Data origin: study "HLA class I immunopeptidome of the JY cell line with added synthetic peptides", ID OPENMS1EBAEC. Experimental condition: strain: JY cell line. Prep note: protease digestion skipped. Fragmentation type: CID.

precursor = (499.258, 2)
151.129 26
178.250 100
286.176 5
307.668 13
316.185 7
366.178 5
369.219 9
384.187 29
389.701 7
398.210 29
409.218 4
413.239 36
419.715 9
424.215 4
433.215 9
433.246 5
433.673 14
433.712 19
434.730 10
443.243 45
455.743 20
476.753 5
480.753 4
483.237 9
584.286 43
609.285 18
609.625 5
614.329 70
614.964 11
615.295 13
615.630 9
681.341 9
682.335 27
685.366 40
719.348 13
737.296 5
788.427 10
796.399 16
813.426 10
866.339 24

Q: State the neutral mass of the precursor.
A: A neutral mass of 996.501 Da follows from (m/z − 1.00728) × 2.

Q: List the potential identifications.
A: SPQAPTHFL
Confidence in the match: very strong

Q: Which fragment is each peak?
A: y5 at 614.329, y5²⁺ at 307.668, y6 at 685.366, y7 at 813.426, y8²⁺ at 455.743, b4 at 384.187, b7 at 719.348, b8²⁺ at 433.712, y7-NH3 at 796.399, y7-H2O²⁺ at 398.210, b4-H2O at 366.178, internal PTHF at 483.237